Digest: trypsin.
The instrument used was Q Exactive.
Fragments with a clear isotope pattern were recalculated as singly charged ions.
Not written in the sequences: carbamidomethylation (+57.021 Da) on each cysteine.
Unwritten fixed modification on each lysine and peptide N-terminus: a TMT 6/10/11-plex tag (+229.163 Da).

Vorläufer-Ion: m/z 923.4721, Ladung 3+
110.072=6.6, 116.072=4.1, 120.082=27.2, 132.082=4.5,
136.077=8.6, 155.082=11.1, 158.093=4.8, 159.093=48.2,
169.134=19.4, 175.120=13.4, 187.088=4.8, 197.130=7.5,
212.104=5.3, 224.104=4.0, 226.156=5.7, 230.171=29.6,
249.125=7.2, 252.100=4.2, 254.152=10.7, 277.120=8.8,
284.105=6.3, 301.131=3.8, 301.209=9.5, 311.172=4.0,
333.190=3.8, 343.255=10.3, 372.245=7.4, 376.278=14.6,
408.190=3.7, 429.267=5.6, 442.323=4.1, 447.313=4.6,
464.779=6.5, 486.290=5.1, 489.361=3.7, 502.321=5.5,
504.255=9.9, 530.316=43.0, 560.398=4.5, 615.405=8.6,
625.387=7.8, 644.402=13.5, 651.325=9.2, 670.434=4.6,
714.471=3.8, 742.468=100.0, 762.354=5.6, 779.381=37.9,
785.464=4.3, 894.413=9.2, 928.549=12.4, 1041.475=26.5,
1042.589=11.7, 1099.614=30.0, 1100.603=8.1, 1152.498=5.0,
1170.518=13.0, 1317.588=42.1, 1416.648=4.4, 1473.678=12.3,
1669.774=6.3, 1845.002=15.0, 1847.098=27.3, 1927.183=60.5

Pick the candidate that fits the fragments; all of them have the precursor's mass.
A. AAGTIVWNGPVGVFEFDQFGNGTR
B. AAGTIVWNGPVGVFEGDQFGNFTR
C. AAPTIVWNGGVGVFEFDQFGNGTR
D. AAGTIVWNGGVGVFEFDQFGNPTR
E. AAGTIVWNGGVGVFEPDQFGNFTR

Which one? A, AAGTIVWNGPVGVFEFDQFGNGTR. The b and y ions that match come to 19 for A, 15 for B, 13 for C, 10 for D and 10 for E.

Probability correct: 99%
Peak identities: 175.120 = y1, 333.190 = y3, 504.255 = y5, 651.325 = y6, 779.381 = y7, 894.413 = y8, 1041.475 = y9, 1170.518 = y10, 1317.588 = y11, 1416.648 = y12, 1473.678 = y13, 301.209 = b1, 372.245 = b2, 429.267 = b3, 530.316 = b4, 742.468 = b6, 928.549 = b7, 1042.589 = b8, 1099.614 = b9, 158.093 = y1-NH3, 762.354 = y7-NH3, 1152.498 = y10-H2O, 625.387 = b5-H2O, 502.321 = a4, 714.471 = a6, 155.082 = int(GP), 169.134 = int(PV-CO), 197.130 = int(PV), 249.125 = int(FE-CO), 254.152 = int(GPV), 277.120 = int(FE), 301.131 = int(WN), 311.172 = int(GPVG), 120.082 = imm. F, 159.093 = imm. W, 230.171 = whole tag